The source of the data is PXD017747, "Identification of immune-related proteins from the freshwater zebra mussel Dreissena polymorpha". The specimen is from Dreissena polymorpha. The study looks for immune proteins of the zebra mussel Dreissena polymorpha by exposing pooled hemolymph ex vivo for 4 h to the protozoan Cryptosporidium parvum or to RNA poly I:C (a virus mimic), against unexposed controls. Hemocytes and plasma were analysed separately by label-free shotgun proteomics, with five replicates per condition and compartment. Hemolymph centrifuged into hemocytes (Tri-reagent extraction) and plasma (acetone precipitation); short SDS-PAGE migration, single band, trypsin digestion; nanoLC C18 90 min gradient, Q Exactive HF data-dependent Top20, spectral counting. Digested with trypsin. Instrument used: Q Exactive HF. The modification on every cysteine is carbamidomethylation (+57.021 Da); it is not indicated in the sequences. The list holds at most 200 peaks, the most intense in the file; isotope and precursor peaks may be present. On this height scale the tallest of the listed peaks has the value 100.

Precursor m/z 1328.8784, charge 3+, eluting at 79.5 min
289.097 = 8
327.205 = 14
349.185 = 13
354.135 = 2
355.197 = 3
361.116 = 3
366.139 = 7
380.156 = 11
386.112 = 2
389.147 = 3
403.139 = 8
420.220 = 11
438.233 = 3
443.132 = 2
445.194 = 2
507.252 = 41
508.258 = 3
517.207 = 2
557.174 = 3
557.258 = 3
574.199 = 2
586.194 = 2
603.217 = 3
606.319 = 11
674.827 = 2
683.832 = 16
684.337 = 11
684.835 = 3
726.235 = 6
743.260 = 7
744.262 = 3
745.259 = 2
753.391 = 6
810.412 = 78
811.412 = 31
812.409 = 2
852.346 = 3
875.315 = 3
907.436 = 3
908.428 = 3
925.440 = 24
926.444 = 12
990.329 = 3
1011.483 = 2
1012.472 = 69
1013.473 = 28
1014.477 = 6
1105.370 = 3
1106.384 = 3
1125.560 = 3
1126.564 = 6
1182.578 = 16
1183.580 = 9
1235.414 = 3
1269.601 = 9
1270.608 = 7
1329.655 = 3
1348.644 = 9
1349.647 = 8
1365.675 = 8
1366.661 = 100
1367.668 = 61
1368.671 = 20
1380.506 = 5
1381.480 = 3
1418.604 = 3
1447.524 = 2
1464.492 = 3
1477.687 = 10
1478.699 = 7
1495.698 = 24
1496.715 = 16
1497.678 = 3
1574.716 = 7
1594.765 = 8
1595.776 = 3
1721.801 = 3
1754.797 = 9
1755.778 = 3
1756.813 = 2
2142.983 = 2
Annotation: 349.185: y3, 420.220: y4, 507.252: y5, 606.319: y6, 753.391: y7, 810.412: y8, 925.440: y9, 1012.472: y10, 1125.560: y11, 1182.578: y12, 1269.601: y13, 1366.661: y14, 683.832: y14^2+, 1495.698: y15, 1594.765: y16, 1754.797: y17, 289.097: b3, 403.139: b4, 574.199: b6, 875.315: b8, 990.329: b9, 1105.370: b10, 1380.506: b12, 907.436: y9-18, 908.428: y9-17, 1348.644: y14-18, 674.827: y14-18^2+, 1477.687: y15-18, 386.112: b4-17, 443.132: b5-17, 557.174: b6-17, 743.260: b7-17, 1235.414: b11-17, 1464.492: b13-17, 355.197: PSGI internal, 361.116: CAE internal, 389.147: CVE internal, 517.207: QCVE internal, 557.258: PSGISN(+0.98) internal, 508.258: y5 iso1, 684.337: y14^2+ iso1, 684.835: y14^2+ iso2, 744.262: b7-17 iso1, 745.259: b7-17 iso2, 811.412: y8 iso1, 812.409: y8 iso2, 926.444: y9 iso1, 1013.473: y10 iso1, 1014.477: y10 iso2, 1183.580: y12 iso1, 1270.608: y13 iso1, 1349.647: y14-18 iso1, 1367.668: y14 iso1, 1368.671: y14 iso2, 1478.699: y15-18 iso1, 1595.776: y16 iso1
Match: CGANGNWDDDFQTFCAENQCVEPSGISN(+0.98)GFVSASSR
Posterior probability: 99%
PTMs: deamidation on N28 | Monoisotopic mass: 3983.6057 Da | Precursor error: +1.9 ppm | Share of listed intensity explained: 86% | Backbone bonds with an ion: 22 of 35 | Protein match: Sushi, von Willebrand factor type A, EGF and pentraxin domain-containing protein 1 (DPMN_082738, A0A9D3Y9T2) | Protein's organism: Dreissena polymorpha